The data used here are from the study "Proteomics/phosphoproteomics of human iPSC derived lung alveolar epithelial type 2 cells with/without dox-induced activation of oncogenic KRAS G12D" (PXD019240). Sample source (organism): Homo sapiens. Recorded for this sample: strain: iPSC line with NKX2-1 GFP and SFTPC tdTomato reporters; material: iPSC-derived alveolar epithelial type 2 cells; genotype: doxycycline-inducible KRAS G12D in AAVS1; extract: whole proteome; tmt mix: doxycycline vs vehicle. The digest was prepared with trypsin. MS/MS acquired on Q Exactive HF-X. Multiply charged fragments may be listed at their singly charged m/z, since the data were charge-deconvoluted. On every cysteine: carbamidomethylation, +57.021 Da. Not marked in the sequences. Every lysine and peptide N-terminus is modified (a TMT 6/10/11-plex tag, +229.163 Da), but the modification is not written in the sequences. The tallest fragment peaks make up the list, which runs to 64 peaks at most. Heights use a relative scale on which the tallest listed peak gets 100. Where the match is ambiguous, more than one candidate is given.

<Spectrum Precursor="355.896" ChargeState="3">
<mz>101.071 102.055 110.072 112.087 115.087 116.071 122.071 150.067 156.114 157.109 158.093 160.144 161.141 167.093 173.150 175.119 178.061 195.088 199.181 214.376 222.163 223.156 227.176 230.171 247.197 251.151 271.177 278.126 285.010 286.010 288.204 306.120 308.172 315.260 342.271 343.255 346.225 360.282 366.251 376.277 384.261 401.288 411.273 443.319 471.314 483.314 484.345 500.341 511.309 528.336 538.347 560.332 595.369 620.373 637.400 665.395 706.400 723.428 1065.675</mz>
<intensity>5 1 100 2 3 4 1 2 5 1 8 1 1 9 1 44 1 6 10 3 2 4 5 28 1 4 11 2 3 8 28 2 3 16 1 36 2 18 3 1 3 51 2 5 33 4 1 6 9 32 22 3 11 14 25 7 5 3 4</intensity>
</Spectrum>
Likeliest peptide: LQGHLLR (confident, 99%)
Modified residues: only the fixed ones | Explained intensity: 85% | Protein match: Golgi integral membrane protein 4 (GOLIM4, O00461) | Taxon: Homo sapiens | Precursor neutral mass: 1064.666 Da | Order not fixed by the main ion series: none
Fragment annotation:
101.071  immonium Q
110.072  immonium H
112.087  immonium R-17
157.109  y1-18
158.093  y1-17
167.093  int GH-28
175.119  y1
195.088  int GH
199.181  int LL-28
223.156  int HL-28
227.176  int LL
230.171  cleaved tag
251.151  int HL
271.177  y2-17
288.204  y2
308.172  int GHL
315.260  a1
343.255  b1
384.261  y3-17
401.288  y3
443.319  a2
471.314  b2
500.341  a3
511.309  b3-17
528.336  b3
538.347  y4
595.369  y5
637.400  a4
665.395  b4
706.400  y6-17
723.428  y6
1065.675  prec